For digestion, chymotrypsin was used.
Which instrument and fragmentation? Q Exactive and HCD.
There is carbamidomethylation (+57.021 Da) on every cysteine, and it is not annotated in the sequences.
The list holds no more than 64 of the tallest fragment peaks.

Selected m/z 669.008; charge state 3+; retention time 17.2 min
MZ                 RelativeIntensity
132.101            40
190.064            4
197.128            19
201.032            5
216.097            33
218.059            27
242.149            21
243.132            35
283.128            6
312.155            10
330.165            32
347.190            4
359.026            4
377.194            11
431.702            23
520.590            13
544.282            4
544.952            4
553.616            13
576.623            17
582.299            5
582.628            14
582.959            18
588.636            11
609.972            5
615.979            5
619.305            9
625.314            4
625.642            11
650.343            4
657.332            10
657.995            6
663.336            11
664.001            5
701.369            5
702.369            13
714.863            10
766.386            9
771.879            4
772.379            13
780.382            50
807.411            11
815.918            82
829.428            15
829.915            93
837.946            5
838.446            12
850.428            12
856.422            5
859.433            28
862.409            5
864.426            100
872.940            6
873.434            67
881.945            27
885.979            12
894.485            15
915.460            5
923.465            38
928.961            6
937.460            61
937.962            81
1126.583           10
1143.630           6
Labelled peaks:
132.101: y(1) +L
347.190: y(3) +SQ
1143.630: y(10)
837.946: y(14)++
894.485: y(15)++ +I
218.059: b(2) +GC
702.369: b(6)
862.409: b(7) +C
431.702: b(7)++
650.343: b(11)++
714.863: b(12)++ +E
780.382: b(13)++ +M
829.915: b(14)++ +V
873.434: b(15)++ +S
937.460: b(16)++ +Q
242.149: y(2)-H2O
243.132: y(2)-NH3
330.165: y(3)-NH3
1126.583: y(10)-NH3
829.428: y(14)-NH3++
885.979: y(15)-NH3++
771.879: b(13)-NH3++
864.426: b(15)-H2O++
190.064: a(2)
663.336: precursor-NH3+++
216.097: internal SQ
937.962: b(16)++ iso1
Top hit: GCISRKCPAIREMVSQL, 99%
Modifications: only the fixed ones | Formula: C82H145N27O25S3 | Matched intensity: 62% | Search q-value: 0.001 | Neutral mass: 2004.002 Da | Residues whose order the peaks leave open: G1-C2, S4-K6, P8-R11